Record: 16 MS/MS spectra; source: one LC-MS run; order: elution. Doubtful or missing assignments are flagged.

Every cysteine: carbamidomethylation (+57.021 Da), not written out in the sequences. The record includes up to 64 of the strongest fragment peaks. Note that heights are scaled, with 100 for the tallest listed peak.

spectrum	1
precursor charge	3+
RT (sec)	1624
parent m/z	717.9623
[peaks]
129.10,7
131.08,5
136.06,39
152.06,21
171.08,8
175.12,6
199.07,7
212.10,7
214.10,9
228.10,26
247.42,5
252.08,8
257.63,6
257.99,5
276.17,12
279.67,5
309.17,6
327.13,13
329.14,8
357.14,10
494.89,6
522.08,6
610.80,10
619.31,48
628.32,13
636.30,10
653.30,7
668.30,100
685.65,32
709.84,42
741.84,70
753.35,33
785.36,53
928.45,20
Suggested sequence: S(+79.97)ASEQSPNVSHSAHM(+15.99)TETR (possible); or SAS(+79.97)EQSPNVSHSAHM(+15.99)TETR (possible)
From protein: Transcription factor HIVEP3 (HIVEP3, Q5T1R4)
Annotation (top candidate): {"175.12": "y1", "228.10": "b3-H3PO4", "276.17": "y2", "357.14": "b4-H3PO4", "636.30": "y11++", "653.30": "y5", "709.84": "y13-CH4SO++", "741.84": "y13++", "753.35": "y14-CH4SO++", "785.36": "y14++"}

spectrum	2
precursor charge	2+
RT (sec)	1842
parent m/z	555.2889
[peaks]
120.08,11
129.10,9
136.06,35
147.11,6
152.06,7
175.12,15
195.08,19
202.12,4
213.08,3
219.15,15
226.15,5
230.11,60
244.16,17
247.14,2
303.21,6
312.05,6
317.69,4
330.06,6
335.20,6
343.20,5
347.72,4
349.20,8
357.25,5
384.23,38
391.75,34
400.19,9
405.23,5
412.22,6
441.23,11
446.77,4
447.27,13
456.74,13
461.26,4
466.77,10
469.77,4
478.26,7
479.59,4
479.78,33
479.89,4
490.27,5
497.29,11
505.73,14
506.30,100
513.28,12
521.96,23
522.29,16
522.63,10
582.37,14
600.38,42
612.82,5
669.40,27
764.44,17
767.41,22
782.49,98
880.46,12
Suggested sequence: TQLS(+79.97)PSIKR (confident)
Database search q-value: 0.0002 | From protein: Biorientation of chromosomes in cell division protein 1-like 1 (BOD1L1, Q8NFC6)
Annotation: {"175.12": "y1", "202.12": "a2", "213.08": "b2-NH3", "230.11": "b2", "303.21": "y2", "335.20": "y6-H3PO4++", "343.20": "b3", "391.75": "y7-H3PO4++", "412.22": "b4-H3PO4", "506.30": "precursor-H3PO4++", "582.37": "y5-H2O", "600.38": "y5", "669.40": "y6-H3PO4", "782.49": "y7-H3PO4", "880.46": "y7"}

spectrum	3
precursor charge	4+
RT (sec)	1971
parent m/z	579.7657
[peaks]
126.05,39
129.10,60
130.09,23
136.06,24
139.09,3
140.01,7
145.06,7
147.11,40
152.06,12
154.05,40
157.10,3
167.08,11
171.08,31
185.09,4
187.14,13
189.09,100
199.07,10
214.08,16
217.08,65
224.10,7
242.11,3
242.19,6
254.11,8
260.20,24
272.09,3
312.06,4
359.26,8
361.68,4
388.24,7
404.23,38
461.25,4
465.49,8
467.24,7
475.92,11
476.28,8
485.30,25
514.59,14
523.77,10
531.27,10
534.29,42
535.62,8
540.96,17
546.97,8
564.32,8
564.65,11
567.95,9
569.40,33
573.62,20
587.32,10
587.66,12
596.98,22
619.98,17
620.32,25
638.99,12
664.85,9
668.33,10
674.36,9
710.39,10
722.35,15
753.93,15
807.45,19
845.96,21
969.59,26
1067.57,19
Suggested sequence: SESGS(+79.97)PSAGGHSKPPHS(+79.97)PLVLK (likely); or SES(+79.97)GSPSAGGHSKPPHS(+79.97)PLVLK (unlikely); or SESGSPS(+79.97)AGGHSKPPHS(+79.97)PLVLK (unlikely)
From protein: Myc proto-oncogene protein (MYC, P01106)
Annotation (top candidate): {"129.10": "y1-H2O", "130.09": "y1-NH3", "145.06": "int. SG", "147.11": "y1", "157.10": "int. PS-CO", "167.08": "int. PS-H2O", "185.09": "int. PS", "189.09": "a2", "199.07": "b2-H2O", "217.08": "b2", "242.19": "y2-H2O", "260.20": "y2", "312.06": "int. SGS(+79.97)", "359.26": "y3", "388.24": "y7-H3PO4++", "485.30": "y9-H3PO4++", "534.29": "y9++", "535.62": "y15+++", "569.40": "y5", "596.98": "y17+++", "753.93": "y15-H3PO4++", "969.59": "y9-H3PO4", "1067.57": "y9"}

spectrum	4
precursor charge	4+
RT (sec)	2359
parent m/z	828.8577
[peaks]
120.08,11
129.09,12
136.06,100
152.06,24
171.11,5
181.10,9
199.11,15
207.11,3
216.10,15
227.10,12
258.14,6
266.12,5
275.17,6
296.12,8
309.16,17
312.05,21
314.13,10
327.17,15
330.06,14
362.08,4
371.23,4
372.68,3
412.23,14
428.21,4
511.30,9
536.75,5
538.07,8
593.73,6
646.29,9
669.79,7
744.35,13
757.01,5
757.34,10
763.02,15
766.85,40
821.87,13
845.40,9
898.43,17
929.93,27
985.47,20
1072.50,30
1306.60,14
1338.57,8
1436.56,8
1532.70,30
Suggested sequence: TNSDSALHQSTMT(+79.97)PTQPESFSSGSQDVHQK (unlikely); or TNSDSALHQS(+79.97)TMTPTQPESFSSGSQDVHQK (unlikely); or TNSDS(+79.97)ALHQSTMTPTQPESFSSGSQDVHQK (unlikely); or TNS(+79.97)DSALHQSTMTPTQPESFSSGSQDVHQK (unlikely)
Annotation (top candidate): {"120.08": "Imm-F", "171.11": "int. PT-CO", "181.10": "int. PT-H2O", "199.11": "int. PT", "216.10": "b2", "227.10": "int. PE", "258.14": "y2-NH3", "266.12": "int. HQ", "275.17": "y2", "296.12": "int. PES-H2O", "309.16": "int. PTQ-H2O", "314.13": "int. PES", "327.17": "int. PTQ", "412.23": "y3", "511.30": "y4", "536.75": "y10++", "766.85": "y14++", "821.87": "y15-H2O++", "898.43": "y8", "929.93": "y17++", "985.47": "y9", "1072.50": "y10", "1306.60": "y12", "1436.56": "b13-H2O", "1532.70": "y14"}

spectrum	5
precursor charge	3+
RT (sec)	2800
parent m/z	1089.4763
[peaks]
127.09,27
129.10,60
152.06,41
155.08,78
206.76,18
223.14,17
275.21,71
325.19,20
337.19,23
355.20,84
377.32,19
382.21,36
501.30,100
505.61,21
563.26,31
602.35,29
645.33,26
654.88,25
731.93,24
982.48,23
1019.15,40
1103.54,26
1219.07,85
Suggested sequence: unidentified

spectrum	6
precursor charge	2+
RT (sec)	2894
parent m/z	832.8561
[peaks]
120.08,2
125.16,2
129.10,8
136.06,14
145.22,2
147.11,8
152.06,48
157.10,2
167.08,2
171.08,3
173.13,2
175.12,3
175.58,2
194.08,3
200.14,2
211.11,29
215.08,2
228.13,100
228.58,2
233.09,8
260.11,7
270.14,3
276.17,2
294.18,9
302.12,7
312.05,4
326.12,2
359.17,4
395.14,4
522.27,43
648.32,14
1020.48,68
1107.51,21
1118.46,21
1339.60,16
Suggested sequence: VQMTSPSSTGS(+79.97)PMFK (probable)
From protein: Nuclear pore complex protein Nup153 (NUP153, P49790)
Annotation: {"120.08": "Imm-F", "129.10": "y1-H2O", "147.11": "y1", "200.14": "a2", "211.11": "b2-NH3", "215.08": "int. MT-H2O", "228.13": "b2", "233.09": "int. MT", "260.11": "int. QM", "276.17": "y2-H2O", "294.18": "y2", "359.17": "b3", "522.27": "y4", "648.32": "y6-H3PO4", "1020.48": "y10-H3PO4", "1107.51": "y11-H3PO4", "1118.46": "y10", "1339.60": "y13-H3PO4"}

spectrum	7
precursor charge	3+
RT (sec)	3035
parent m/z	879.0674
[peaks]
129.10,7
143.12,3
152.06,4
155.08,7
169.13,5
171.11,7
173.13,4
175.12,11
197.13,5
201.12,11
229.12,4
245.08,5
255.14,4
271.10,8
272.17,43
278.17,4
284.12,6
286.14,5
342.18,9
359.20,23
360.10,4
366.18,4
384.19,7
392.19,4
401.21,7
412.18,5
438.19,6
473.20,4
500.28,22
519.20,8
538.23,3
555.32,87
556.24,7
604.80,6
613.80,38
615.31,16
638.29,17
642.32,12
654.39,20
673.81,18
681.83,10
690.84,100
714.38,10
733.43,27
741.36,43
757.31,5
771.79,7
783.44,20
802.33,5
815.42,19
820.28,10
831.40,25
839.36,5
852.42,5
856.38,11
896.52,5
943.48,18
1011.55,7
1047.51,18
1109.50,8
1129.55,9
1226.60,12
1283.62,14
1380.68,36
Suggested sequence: S(+79.97)NSIDGSNVTVTPGPGEQTVDVEPR (possible); or SNS(+79.97)IDGSNVTVTPGPGEQTVDVEPR (unlikely); or SNSIDGS(+79.97)NVTVTPGPGEQTVDVEPR (unlikely)
From protein: Transcriptional-regulating factor 1 (TRERF1, Q96PN7)
Annotation (top candidate): {"155.08": "int. PG", "173.13": "int. SI-CO", "175.12": "y1", "201.12": "int. SI", "229.12": "int. ID", "255.14": "y2-NH3", "271.10": "b3-H3PO4", "272.17": "y2", "284.12": "int. PGE", "286.14": "int. IDG", "384.19": "b4-H3PO4", "401.21": "y3", "412.18": "int. PGEQ", "500.28": "y4", "556.24": "b6-H3PO4", "604.80": "y11-H2O++", "613.80": "y11++", "615.31": "y5", "642.32": "y12++", "681.83": "y13-H2O++", "690.84": "y13++", "714.38": "y6", "741.36": "y14++", "757.31": "b8-H3PO4", "815.42": "y7", "856.38": "b9-H3PO4", "943.48": "y8", "1129.55": "y10", "1226.60": "y11", "1283.62": "y12", "1380.68": "y13"}

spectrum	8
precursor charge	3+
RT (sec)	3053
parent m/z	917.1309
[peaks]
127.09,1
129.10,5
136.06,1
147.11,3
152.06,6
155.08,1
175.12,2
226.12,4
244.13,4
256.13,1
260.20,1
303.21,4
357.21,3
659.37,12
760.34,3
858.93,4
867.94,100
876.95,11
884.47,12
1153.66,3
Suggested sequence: KDLSLGLDDSRTNT(+79.97)PQGVLPSSQLK (possible); or KDLS(+79.97)LGLDDSRTNTPQGVLPSSQLK (unlikely); or KDLSLGLDDS(+79.97)RTNTPQGVLPSSQLK (unlikely); or KDLSLGLDDSRT(+79.97)NTPQGVLPSSQLK (unlikely)
From protein: Cyclin-dependent kinase 13 (CDK13, Q14004)
Annotation (top candidate): {"129.10": "y1-H2O", "147.11": "y1", "226.12": "b2-H2O", "244.13": "b2", "260.20": "y2", "357.21": "b3", "659.37": "y6", "884.47": "precursor-H3PO4+++", "1153.66": "y11"}

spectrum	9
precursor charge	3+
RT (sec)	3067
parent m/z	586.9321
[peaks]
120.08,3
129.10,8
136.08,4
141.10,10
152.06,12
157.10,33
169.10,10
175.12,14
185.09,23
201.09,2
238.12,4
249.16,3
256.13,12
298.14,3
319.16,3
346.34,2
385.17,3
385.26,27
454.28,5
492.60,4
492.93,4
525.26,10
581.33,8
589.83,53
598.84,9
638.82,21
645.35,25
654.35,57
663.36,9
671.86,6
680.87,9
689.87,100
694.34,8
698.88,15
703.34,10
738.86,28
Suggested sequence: SPAEGSERLS(+79.97)LS(+79.97)PLR (possible); or SPAEGS(+79.97)ERLSLS(+79.97)PLR (possible)
From protein: Microtubule-associated protein 1S (MAP1S, Q66K74)
Annotation (top candidate): {"157.10": "a2", "175.12": "y1", "185.09": "b2", "238.12": "b3-H2O", "256.13": "b3", "298.14": "int. PAE", "385.17": "b4", "385.26": "y3", "454.28": "y4-H3PO4", "638.82": "y11-H3PO4++", "703.34": "y12-H3PO4++", "738.86": "y13-H3PO4++"}

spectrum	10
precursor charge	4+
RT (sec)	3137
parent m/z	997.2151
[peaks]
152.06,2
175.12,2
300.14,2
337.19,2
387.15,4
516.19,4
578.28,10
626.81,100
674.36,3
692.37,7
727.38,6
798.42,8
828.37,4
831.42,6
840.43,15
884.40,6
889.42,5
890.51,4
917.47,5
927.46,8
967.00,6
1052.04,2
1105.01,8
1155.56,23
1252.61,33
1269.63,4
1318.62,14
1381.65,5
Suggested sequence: NS(+79.97)PVTKT(+79.97)PPRDLPTIPGVTSPSSDEPPMEASQSHLR (likely); or NS(+79.97)PVT(+79.97)KTPPRDLPTIPGVTSPSSDEPPMEASQSHLR (unlikely)
Annotation (top candidate): {"175.12": "y1", "387.15": "int. PSSD", "516.19": "int. PSSDE", "578.28": "y10++", "626.81": "y11++", "727.38": "y6", "798.42": "y7", "840.43": "b15-H3PO4++", "884.40": "y16++", "889.42": "b15++", "917.47": "b17-H3PO4++", "927.46": "y8", "967.00": "b18-H3PO4++", "1105.01": "y21++", "1155.56": "y10", "1252.61": "y11", "1318.62": "b25-H3PO4++", "1381.65": "y12"}

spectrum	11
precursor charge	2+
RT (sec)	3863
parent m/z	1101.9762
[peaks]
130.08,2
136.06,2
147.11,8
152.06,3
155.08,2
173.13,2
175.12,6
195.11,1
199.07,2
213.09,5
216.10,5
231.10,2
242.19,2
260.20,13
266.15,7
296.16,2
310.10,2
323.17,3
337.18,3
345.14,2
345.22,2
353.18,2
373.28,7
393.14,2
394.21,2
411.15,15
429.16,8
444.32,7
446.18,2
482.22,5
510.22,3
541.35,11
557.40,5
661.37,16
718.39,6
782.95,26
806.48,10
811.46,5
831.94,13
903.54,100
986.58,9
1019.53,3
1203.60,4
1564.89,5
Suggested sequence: QSETVDQNS(+79.97)DSDEMLAILK (probable); or QSETVDQNSDS(+79.97)DEMLAILK (unlikely)
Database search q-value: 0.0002 | From protein: Transcriptional regulator ATRX (ATRX, P46100)
Annotation (top candidate): {"130.08": "y1-NH3", "147.11": "y1", "199.07": "b2-NH3", "216.10": "b2", "242.19": "y2-H2O", "260.20": "y2", "345.14": "b3", "373.28": "y3", "429.16": "b4-NH3", "444.32": "y4", "446.18": "b4", "557.40": "y5", "1019.53": "y9", "1203.60": "y11-H3PO4"}

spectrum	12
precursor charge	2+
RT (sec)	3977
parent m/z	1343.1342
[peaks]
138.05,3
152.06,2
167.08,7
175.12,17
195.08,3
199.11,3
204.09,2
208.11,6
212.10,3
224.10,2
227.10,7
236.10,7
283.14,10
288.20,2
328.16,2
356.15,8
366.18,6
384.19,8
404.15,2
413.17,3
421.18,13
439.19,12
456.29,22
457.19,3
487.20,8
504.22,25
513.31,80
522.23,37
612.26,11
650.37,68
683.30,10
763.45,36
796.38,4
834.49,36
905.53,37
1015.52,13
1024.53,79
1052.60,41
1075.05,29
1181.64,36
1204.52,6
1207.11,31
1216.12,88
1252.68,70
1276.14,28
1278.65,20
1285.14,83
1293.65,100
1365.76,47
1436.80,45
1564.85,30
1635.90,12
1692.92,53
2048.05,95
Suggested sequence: SS(+79.97)PGQTPEEGAQALAEFAALHGPALR (probable); or S(+79.97)SPGQTPEEGAQALAEFAALHGPALR (unlikely)
From protein: Tubulin--tyrosine ligase-like protein 12 (TTLL12, Q14166)
Annotation (top candidate): {"175.12": "y1", "199.11": "int. TP", "227.10": "int. PE", "283.14": "int. PGQ", "288.20": "y2", "356.15": "int. PEE", "384.19": "int. PGQT", "413.17": "int. PEEG", "439.19": "b5-H3PO4", "456.29": "y4", "457.19": "int. TPEE", "513.31": "y5", "612.26": "int. PEEGAQ", "650.37": "y6", "763.45": "y7", "834.49": "y8", "905.53": "y9", "1015.52": "y20-H2O++", "1024.53": "y20++", "1052.60": "y10", "1075.05": "y21++", "1181.64": "y11", "1216.12": "y24++", "1252.68": "y12", "1365.76": "y13", "1436.80": "y14", "1564.85": "y15", "1635.90": "y16", "1692.92": "y17", "2048.05": "y20"}

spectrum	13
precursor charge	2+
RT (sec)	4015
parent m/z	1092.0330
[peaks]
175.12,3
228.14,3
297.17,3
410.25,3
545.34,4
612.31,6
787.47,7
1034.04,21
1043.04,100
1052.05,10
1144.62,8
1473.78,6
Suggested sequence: RAS(+79.97)LSDLTDLEDIEGLTVR (probable)
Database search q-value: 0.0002 | From protein: E3 ubiquitin-protein ligase rififylin (RFFL, Q8WZ73)
Annotation: {"175.12": "y1", "228.14": "b2", "297.17": "b3-H3PO4", "410.25": "b4-H3PO4", "545.34": "y5", "612.31": "b6-H3PO4", "787.47": "y7", "1043.04": "precursor-H3PO4++", "1144.62": "y10", "1473.78": "y13"}

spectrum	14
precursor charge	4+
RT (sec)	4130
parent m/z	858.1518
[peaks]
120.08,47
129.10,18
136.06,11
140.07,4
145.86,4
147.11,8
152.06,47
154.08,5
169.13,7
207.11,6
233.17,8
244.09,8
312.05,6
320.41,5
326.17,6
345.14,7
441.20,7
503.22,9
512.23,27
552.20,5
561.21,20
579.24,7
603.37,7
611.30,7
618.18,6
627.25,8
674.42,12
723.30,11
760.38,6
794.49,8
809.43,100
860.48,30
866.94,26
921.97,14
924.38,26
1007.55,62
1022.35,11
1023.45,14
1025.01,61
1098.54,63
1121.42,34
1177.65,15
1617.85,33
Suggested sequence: KS(+79.97)STGS(+79.97)ISNVLFSTQDPVEDAVFGEATNLKK (unlikely); or KSS(+79.97)TGS(+79.97)ISNVLFSTQDPVEDAVFGEATNLKK (unlikely); or KS(+79.97)S(+79.97)TGSISNVLFSTQDPVEDAVFGEATNLKK (unlikely); or KS(+79.97)ST(+79.97)GSISNVLFSTQDPVEDAVFGEATNLKK (unlikely)
Annotation (top candidate): {"120.08": "Imm-F", "129.10": "y1-H2O", "147.11": "y1", "244.09": "int. QD", "326.17": "int. PVE", "345.14": "int. TQD", "441.20": "int. DPVE", "512.23": "b10-H3PO4++", "552.20": "b10-H2O++", "561.21": "b10++", "603.37": "y5", "611.30": "int. PVEDAV", "674.42": "y6", "723.30": "b7-H3PO4", "809.43": "y15++", "860.48": "y8", "866.94": "y16++", "921.97": "y17-H2O++", "924.38": "b9-H3PO4", "1007.55": "y9", "1022.35": "b9", "1023.45": "b10-H3PO4", "1025.01": "y19++", "1098.54": "y20++", "1121.42": "b10", "1177.65": "y11", "1617.85": "y15"}

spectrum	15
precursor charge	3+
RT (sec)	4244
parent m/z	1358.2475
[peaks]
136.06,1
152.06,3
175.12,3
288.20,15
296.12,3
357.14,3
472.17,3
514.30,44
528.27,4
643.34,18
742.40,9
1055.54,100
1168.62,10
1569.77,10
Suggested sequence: GDSEDGS(+79.97)PSGTNAETPSGDDFSLSLADTNLPSEVEPELR (unlikely); or GDSEDGSPSGTNAET(+79.97)PSGDDFSLSLADTNLPSEVEPELR (unlikely); or GDSEDGSPSGTNAETPSGDDFSLS(+79.97)LADTNLPSEVEPELR (unlikely)
Annotation (top candidate): {"175.12": "y1", "288.20": "y2", "357.14": "int. PSGD", "472.17": "int. PSGDD", "514.30": "y4", "528.27": "y9++", "643.34": "y5", "742.40": "y6", "1055.54": "y9", "1168.62": "y10", "1569.77": "y14"}

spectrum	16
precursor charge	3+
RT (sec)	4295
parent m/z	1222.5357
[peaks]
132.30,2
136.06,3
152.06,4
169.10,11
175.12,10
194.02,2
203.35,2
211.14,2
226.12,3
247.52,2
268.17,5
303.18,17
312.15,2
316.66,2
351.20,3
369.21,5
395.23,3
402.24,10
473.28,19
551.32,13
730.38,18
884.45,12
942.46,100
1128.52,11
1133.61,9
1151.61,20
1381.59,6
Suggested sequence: GPSPLVTMTPAVPAVT(+79.97)PVDEESS(+79.97)DGEPDQEAVQR (possible); or GPSPLVTMTPAVPAVT(+79.97)PVDEES(+79.97)SDGEPDQEAVQR (unlikely); or GPSPLVTMTPAVPAVTPVDEES(+79.97)S(+79.97)DGEPDQEAVQR (unlikely)
From protein: Isoform 4 of Serine/threonine-protein kinase SIK3 (SIK3, Q9Y2K2-8)
Annotation (top candidate): {"169.10": "int. PA", "175.12": "y1", "211.14": "int. PL", "268.17": "int. PAV", "303.18": "y2", "312.15": "int. PVD", "369.21": "int. TPAV", "395.23": "int. PSPL", "402.24": "y3", "473.28": "y4", "551.32": "b6", "730.38": "y6", "884.45": "b9", "942.46": "y8", "1128.52": "y10", "1133.61": "b12-H2O", "1151.61": "b12"}

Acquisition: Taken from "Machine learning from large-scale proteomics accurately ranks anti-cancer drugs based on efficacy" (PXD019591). Organism(s): Homo sapiens. Urea lysis, trypsin digestion, Oasis HLB desalting, TiO2 phosphopeptide enrichment; LC-MS/MS on Dionex UltiMate 3000 with Q Exactive Plus, 60 min gradient, data-dependent HCD acquisition. Experimental condition: material: cancer cell line. The sample was digested using trypsin. The instrument in this experiment was Q Exactive Plus.